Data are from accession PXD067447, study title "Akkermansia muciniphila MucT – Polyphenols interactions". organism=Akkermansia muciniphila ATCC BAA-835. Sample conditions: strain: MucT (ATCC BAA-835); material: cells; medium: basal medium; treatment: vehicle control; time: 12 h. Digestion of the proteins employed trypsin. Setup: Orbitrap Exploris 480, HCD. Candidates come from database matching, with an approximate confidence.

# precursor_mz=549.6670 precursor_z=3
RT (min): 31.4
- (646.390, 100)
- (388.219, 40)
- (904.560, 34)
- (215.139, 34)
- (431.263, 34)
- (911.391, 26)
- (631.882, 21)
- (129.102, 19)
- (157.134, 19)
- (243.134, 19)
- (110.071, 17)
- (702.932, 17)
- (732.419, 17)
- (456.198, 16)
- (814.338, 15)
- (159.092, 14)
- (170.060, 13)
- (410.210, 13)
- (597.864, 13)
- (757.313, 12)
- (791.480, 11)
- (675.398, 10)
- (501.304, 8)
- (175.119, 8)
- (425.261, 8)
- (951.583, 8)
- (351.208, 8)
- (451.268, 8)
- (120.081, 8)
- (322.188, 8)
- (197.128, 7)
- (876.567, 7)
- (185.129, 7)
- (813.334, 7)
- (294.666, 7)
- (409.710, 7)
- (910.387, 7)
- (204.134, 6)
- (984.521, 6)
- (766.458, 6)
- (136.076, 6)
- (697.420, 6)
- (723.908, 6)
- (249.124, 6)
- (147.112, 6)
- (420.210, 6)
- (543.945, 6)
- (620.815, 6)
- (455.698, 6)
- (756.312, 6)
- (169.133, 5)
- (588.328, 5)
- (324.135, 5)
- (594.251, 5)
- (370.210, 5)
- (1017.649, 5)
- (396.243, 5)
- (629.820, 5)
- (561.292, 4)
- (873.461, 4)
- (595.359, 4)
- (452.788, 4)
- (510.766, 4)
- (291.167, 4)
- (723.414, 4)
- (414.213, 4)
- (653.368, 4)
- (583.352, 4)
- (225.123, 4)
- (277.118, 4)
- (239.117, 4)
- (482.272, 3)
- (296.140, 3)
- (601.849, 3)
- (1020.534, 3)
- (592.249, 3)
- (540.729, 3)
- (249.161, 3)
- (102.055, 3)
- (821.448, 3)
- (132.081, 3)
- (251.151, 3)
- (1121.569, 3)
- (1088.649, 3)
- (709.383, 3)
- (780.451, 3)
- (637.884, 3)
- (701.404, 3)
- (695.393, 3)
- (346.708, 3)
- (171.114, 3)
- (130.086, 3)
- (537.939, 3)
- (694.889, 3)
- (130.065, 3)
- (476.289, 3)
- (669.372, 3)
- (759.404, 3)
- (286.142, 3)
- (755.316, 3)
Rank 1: EIIPVERIPVLPSGK
Match probability: 99%
Modifications: none | Formula: C76H131N19O21 | Calculated mass: 1645.9767 Da | Error: +1.5 ppm | Intensity explained: 38% | Bonds covered: 9 of 14 | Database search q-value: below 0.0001 | Protein: AMP-dependent synthetase and ligase (Amuc_1720, B2UMI2) | Species: Akkermansia muciniphila
Peaks accounted for: 102.055 a1, 129.102 y1-H2O, 130.086 y1-NH3, 147.112 y1, 204.134 y2, 215.139 a2, 225.123 b2-H2O, 243.134 b2, 291.167 y3, 370.210 y4-H2O, 388.219 y4, 431.263 y12+++, 482.272 internal-PVER, 501.304 y5, 595.359 internal-PVERI, 597.864 y11++, 637.884 y12-NH3++, 646.390 y12++, 697.420 y7, 702.932 y13++